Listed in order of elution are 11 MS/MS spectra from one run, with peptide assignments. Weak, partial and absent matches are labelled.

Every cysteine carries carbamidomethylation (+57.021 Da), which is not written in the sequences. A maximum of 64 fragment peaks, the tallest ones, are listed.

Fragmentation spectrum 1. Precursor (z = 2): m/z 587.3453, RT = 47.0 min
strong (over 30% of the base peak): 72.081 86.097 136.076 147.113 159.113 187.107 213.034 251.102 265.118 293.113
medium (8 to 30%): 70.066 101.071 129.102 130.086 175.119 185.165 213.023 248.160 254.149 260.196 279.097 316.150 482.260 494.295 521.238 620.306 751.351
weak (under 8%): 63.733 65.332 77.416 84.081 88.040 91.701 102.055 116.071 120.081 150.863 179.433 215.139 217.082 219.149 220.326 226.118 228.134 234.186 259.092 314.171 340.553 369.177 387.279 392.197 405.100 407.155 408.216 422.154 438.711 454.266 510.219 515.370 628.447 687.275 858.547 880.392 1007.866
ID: SVEETIRVIK - confident, 99%
Species: Cryptococcus neoformans | Measured neutral mass: 1172.676 Da | Order not fixed by the main ion series: S1-V2, E4-T5
Peak annotations:
72.081: imm V
84.081: imm K-NH3
86.097: imm L/I
102.055: imm E
129.102: y1-H2O
130.086: y1-NH3
147.113: y1
159.113: a2
187.107: b2
260.196: y2
316.150: b3
408.216: b7++
494.295: y8++
515.370: y4
628.447: y5
858.547: y7

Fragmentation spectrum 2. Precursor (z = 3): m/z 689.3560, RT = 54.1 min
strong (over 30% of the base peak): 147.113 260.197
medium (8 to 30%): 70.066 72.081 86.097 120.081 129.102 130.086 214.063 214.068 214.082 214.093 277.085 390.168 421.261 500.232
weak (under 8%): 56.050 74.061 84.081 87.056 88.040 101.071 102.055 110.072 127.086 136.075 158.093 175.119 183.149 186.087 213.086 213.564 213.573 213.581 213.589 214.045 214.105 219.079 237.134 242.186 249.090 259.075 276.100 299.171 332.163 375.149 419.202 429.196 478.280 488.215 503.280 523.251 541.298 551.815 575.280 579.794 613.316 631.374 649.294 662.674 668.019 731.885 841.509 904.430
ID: M[Oxidation]EISKEETFNPIKQDIK - confident, 99%
Species: Cryptococcus neoformans | Measured neutral mass: 2065.046 Da | Order not fixed by the main ion series: M1-E2, S4-T8, P11-I12, Q14-D15
Peak annotations:
70.066: imm P
74.061: y1++
84.081: imm K-NH3
86.097: imm L/I
87.056: imm N
88.040: imm D
101.071: imm Q
102.055: imm E
120.081: imm F
129.102: y1-H2O
130.086: y1-NH3
147.113: y1
213.086: b2-CH4SO
242.186: y2-H2O
249.090: a2
259.075: b2-H2O
260.197: y2
277.085: b2
390.168: b3
421.261: y7++
478.280: y8++
503.280: y4
541.298: b5-CH4SO
551.815: y9++
631.374: y5
668.019: parent-CH4SO+++
841.509: y7

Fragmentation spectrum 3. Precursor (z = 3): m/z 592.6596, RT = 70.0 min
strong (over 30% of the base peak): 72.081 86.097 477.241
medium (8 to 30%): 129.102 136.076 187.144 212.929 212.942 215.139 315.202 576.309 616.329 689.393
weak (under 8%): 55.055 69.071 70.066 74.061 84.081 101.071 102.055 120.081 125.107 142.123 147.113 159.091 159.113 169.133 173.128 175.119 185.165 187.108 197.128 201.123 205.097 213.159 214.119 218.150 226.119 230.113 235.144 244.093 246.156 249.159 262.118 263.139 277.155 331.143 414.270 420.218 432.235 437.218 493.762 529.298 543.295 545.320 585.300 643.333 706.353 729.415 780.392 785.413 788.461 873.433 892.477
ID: VNKNEISVYISDVPAK - probable, 90%
Species: Cryptococcus neoformans | Measured neutral mass: 1774.957 Da | Order not fixed by the main ion series: V1-N2, K3-E5, I6-S7
Peak annotations:
70.066: imm P
72.081: imm V
74.061: y1++
84.081: imm K-NH3
86.097: imm L/I
102.055: imm E
129.102: y1-H2O
136.076: imm Y
147.113: y1
159.113: int(SV-CO)
169.133: int(VP-CO)
187.108: int(SV)
197.128: int(VP)
201.123: y2-NH3
214.119: b2
218.150: y2
235.144: int(VY-CO)
244.093: int(NE)
249.159: int(YI-CO)
263.139: int(VY)
277.155: int(YI)
315.202: y3
414.270: y4
529.298: y5
585.300: b5
616.329: y6
729.415: y7
785.413: b7
892.477: y8
Probable second peptide in the scan: IDKSSVNEIVLVGGSTR [z=3] - y1 175.119, y4 420.218, y5 477.241, y6 576.309, y7 689.393, y8 788.461, b8 873.433

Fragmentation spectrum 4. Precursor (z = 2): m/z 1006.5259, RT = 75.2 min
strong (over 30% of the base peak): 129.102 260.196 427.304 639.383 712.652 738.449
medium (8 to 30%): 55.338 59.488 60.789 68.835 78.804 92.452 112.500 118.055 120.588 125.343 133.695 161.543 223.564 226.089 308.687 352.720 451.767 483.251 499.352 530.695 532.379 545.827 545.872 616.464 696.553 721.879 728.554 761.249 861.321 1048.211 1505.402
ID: KGLKPDVPPYDTYYDKL - probable, 90%
Species: Cryptococcus neoformans | Measured neutral mass: 2011.037 Da | Order not fixed by the main ion series: K1-K4, P5-D6, P8-D15, K16-L17
Peak annotations:
260.196: y2
427.304: b4
639.383: b6
738.449: b7

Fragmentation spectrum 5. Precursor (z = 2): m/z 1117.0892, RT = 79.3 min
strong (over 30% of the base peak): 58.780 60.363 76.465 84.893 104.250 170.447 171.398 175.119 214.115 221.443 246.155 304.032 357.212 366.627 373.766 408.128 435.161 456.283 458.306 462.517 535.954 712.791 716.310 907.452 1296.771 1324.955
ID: AATLVGQDNDQVGHLQQVLAR - probable, 90%
Species: Cryptococcus neoformans | Measured neutral mass: 2232.164 Da | Order not fixed by the main ion series: A1-L4, G6-Q17, V18-L19
Peak annotations:
175.119: y1
246.155: y2
357.212: b4
456.283: b5
458.306: y4

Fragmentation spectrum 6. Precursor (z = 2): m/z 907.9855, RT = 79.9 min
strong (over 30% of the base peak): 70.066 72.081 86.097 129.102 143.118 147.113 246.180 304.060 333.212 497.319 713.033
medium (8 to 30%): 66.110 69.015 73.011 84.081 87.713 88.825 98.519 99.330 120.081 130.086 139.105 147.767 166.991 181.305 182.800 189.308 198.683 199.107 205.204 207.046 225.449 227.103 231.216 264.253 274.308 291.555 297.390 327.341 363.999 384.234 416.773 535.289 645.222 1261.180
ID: LNRLPAAAAGDMVMASVK - probable, 90%
Species: Cryptococcus neoformans | Measured neutral mass: 1813.956 Da | Order not fixed by the main ion series: L1-R3, P5-V13, M14-A15
Peak annotations:
70.066: imm P
72.081: imm V
84.081: imm K-NH3
86.097: imm L/I
129.102: y1-H2O
130.086: y1-NH3
147.113: y1
246.180: y2
333.212: y3
384.234: b3
497.319: b4
535.289: y5

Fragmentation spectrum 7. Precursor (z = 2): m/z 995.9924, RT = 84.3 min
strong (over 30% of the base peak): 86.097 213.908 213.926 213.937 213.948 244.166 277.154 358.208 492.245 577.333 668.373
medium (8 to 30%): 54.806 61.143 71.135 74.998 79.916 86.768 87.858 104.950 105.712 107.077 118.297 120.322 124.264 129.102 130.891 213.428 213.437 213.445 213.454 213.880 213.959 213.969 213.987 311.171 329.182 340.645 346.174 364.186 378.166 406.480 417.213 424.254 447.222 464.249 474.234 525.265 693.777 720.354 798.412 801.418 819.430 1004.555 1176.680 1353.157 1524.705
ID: LYSAGIDVYPDEPNVNPK - probable, 90%
Species: Cryptococcus neoformans | Measured neutral mass: 1989.970 Da | Order not fixed by the main ion series: L1-Y2, A4-G5, I6-D7, Y9-E12, P13-V15, P17-K18
Peak annotations:
86.097: imm L/I
129.102: y1-H2O
244.166: y2
277.154: b2
311.171: int(PNV)
329.182: int(SAGI)
346.174: b3-H2O
358.208: y3
364.186: b3
378.166: int(DVY)
417.213: b4-H2O
464.249: a5
474.234: b5-H2O
492.245: b5
668.373: y6
720.354: b7
801.418: b8-H2O
819.430: b8

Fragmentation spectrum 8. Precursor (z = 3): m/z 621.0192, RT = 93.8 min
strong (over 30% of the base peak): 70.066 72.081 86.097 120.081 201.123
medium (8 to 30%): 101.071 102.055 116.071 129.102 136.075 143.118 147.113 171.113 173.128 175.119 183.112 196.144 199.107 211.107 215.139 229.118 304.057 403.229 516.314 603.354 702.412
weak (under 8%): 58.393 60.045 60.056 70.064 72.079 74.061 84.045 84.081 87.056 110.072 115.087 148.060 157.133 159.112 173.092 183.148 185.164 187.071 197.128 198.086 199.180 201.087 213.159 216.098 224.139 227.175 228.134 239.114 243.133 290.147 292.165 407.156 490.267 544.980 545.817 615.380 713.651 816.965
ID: EVPTYKLISQSVLIDR - probable, 90%
Species: Cryptococcus neoformans | Measured neutral mass: 1860.036 Da | Order not fixed by the main ion series: E1-V2, P3-Q10
Peak annotations:
60.045: imm S
70.066: imm P
72.081: imm V
74.061: imm T
84.045: imm E-H2O
84.081: imm K-NH3
86.097: imm L/I
101.071: imm Q
102.055: a1
136.075: imm Y
171.113: int(PT-CO)
175.119: y1
185.164: int(VL-CO)
197.128: int(VP)
198.086: int(SQ-H2O)
199.107: int(PT)
199.180: int(LI-CO)
201.123: a2
211.107: b2-H2O
213.159: int(VL)
216.098: int(SQ)
227.175: int(LI)
229.118: b2
290.147: y2
292.165: int(YK)
403.229: y3
490.267: int(PTYK)
516.314: y4
544.980: y14+++
615.380: y5
702.412: y6
816.965: y14++

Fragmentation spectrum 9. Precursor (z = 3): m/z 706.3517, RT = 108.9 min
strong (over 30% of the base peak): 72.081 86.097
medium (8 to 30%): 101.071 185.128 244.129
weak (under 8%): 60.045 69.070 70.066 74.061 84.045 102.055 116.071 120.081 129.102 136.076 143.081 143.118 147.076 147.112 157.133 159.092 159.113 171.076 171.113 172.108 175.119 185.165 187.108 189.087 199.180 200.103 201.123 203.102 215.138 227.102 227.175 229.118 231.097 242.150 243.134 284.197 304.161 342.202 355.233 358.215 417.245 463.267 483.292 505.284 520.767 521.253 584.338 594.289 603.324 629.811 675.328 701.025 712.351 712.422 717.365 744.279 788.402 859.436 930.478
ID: LAVAQTCDSIQAAANWIER - confident, 99%
Species: Cryptococcus neoformans | Measured neutral mass: 2116.033 Da | Order not fixed by the main ion series: L1-A2, C7-Q11
Peak annotations:
60.045: imm S
72.081: imm V
74.061: imm T
84.045: imm E-H2O
86.097: imm L/I
101.071: imm Q
102.055: imm E
143.081: int(AA)
143.118: int(AV-CO)
157.133: a2
159.092: imm W
171.113: int(AV)
172.108: int(AQ-CO)
175.119: y1
185.128: b2
200.103: int(AQ)
201.123: int(SI)
215.138: int(IE-CO)
242.150: int(IQ)
243.134: int(IE)
284.197: b3
304.161: y2
355.233: b4
417.245: y3
483.292: b5
520.767: y9-H2O++
521.253: y9-NH3++
584.338: b6
603.324: y4
717.365: y5
788.402: y6
859.436: y7
930.478: y8

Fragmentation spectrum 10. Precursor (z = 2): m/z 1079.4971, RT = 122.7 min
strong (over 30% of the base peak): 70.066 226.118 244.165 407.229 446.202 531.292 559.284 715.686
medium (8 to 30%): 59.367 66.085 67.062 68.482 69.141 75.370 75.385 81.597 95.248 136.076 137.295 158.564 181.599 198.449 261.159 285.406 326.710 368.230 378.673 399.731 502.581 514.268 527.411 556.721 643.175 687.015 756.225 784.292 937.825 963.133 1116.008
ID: YGPQITDFDVASYYMYPK - possible, 60%
Measured neutral mass: 2156.980 Da
Peak annotations:
70.066: imm P
136.076: imm Y
244.165: y2
407.229: y3
446.202: b4
531.292: a5
559.284: b5

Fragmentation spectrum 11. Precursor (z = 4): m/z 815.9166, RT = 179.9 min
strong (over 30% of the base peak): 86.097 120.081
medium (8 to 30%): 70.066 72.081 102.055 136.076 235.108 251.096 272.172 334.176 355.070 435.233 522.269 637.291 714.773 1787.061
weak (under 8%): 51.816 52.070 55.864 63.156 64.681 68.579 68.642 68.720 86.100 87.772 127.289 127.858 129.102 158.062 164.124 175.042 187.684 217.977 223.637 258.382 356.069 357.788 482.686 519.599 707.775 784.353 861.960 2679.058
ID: TKESLLQSFSDLDKPLPTIESFFDSYPR - possible, 60%
Measured neutral mass: 3259.637 Da
Peak annotations:
70.066: imm P
86.097: imm L/I
102.055: imm E
120.081: imm F
136.076: imm Y
235.108: int(SF)
272.172: y2
435.233: y3
522.269: y4
637.291: y5
784.353: y6

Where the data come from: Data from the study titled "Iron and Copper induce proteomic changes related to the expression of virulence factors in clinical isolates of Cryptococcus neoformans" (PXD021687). Sample origin: Cryptococcus neoformans VNI. Proteins were proteolysed with trypsin. Recorded on Q Exactive HF.